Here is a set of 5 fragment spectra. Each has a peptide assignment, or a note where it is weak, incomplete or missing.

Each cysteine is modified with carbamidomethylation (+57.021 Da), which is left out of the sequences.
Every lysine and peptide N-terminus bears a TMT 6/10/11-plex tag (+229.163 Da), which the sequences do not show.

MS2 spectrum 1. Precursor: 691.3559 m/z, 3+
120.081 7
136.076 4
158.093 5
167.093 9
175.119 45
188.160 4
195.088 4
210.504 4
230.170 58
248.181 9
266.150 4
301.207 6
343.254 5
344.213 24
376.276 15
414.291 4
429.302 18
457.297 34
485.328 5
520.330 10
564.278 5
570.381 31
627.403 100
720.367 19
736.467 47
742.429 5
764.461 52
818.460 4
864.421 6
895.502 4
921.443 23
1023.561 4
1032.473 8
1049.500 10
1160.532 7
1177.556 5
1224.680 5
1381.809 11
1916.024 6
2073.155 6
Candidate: NILGHMQQGGSPSVFDR
Match confidence: secure
Monoisotopic mass: 2071.0472 Da; Explained intensity: 82%; Backbone bonds with an ion: 11 of 16; Specificity: one end was not made by the enzyme
Ion assignments: {"Imm-F": 120.081, "y1-NH3": 158.093, "int(GH-CO)": 167.093, "y1": 175.119, "int(GH)": 195.088, "tag ion": 230.170, "b1": 344.213, "a2": 429.302, "b2": 457.297, "b3": 570.381, "b4": 627.403, "y6": 720.367, "a5": 736.467, "b5": 764.461, "y8": 864.421, "b6": 895.502, "y9": 921.443, "b7": 1023.561, "y10-NH3": 1032.473, "y10": 1049.500, "y11-NH3": 1160.532, "y11": 1177.556}

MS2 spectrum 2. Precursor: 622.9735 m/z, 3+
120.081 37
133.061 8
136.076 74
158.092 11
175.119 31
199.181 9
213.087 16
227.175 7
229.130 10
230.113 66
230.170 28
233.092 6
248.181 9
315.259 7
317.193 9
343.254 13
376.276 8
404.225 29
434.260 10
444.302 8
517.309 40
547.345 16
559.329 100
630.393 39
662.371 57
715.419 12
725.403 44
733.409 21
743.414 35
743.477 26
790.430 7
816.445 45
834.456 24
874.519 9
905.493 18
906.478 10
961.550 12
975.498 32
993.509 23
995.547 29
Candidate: FGLDATAVGDEGGFAPN
Match confidence: secure
Monoisotopic mass: 1865.8998 Da; Explained intensity: 35%; Backbone bonds with an ion: 8 of 16; Specificity: one end was not made by the enzyme
Ion assignments: {"Imm-F": 120.081, "y1": 133.061, "y2-NH3": 213.087, "y2": 230.113, "tag ion": 230.170, "b2": 434.260, "b3": 547.345, "b4": 662.371, "b5": 733.409, "b6-H2O": 816.445, "b6": 834.456, "b7": 905.493}

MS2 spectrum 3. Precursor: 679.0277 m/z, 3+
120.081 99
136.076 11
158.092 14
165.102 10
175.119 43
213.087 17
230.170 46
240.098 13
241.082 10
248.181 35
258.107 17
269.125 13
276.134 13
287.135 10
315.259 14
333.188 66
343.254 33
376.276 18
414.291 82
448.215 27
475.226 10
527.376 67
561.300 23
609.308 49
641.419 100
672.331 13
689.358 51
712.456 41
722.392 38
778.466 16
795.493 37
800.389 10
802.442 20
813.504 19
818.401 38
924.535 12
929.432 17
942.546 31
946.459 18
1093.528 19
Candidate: SYELPDGQLITIGNER with an M+1 precursor
Match confidence: favoured
Also possible: SYELPDGQIITIGNER with an M+1 precursor [outside chance]
Ion assignments (best match): {"Imm-Y": 136.076, "y1-NH3": 158.092, "y1": 175.119, "tag ion": 230.170, "y2-NH3": 287.135, "y4": 475.226, "b3": 609.308, "y6-NH3": 672.331, "y6": 689.358, "b4": 722.392, "y7": 802.442}

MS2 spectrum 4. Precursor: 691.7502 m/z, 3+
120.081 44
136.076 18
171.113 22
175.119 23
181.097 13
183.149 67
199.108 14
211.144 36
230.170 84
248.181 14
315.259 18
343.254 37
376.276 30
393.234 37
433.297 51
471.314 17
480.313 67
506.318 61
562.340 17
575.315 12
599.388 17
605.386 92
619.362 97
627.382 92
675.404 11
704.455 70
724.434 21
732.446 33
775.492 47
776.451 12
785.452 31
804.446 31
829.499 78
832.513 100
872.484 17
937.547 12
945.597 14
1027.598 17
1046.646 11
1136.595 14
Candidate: YIVVAGITPTPLGEGK
Match confidence: favoured
Ion assignments: {"Imm-Y": 136.076, "int(VA)": 171.113, "int(TP-H2O)": 181.097, "int(PL-CO)": 183.149, "int(TP)": 199.108, "int(PL)": 211.144, "tag ion": 230.170, "y1": 376.276, "b1": 393.234, "y2": 433.297, "b2": 506.318, "y3": 562.340, "b3": 605.386, "y4": 619.362, "b4": 704.455, "y5": 732.446, "b5": 775.492, "y6": 829.499, "b6": 832.513, "b7": 945.597, "y8": 1027.598, "b8": 1046.646}

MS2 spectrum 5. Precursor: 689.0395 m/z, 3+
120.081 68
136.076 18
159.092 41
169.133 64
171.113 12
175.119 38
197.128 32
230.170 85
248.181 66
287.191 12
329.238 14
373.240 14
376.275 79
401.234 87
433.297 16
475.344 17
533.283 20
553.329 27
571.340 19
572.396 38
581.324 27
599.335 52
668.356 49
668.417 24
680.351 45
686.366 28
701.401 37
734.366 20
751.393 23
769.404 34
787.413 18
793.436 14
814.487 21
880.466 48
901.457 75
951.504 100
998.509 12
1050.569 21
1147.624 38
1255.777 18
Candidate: GNPTSTNPIASIFAWTR with an M+3 precursor
Match confidence: secure
Monoisotopic mass: 2061.0846 Da; Explained intensity: 60%; Backbone bonds with an ion: 13 of 16; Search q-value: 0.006
Ion assignments: {"Imm-F": 120.081, "Imm-W": 159.092, "y1": 175.119, "tag ion": 230.170, "b1": 287.191, "a2": 373.240, "b2": 401.234, "y4": 533.283, "a4": 571.340, "y10^2": 581.324, "b4": 599.335, "b5-H2O": 668.356, "y5": 680.351, "b5": 686.366, "b6-H2O": 769.404, "b6": 787.413, "y6": 793.436, "y7": 880.466, "b7": 901.457, "y8": 951.504, "b8": 998.509}

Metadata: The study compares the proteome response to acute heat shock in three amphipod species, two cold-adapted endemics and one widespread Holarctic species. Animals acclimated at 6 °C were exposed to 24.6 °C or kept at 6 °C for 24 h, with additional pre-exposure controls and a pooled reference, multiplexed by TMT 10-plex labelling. Whole animals (pooled for small species); reduction with TCEP, alkylation with IAA, trypsin digestion and TMT 10-plex labelling on SP3 beads; nano-UPLC C18 150-min gradient, chip-based ESI, Q Exactive HCD. The digest was prepared with trypsin. Mass spectrometer: Q Exactive. Note that fragments of known charge are reported as if singly charged.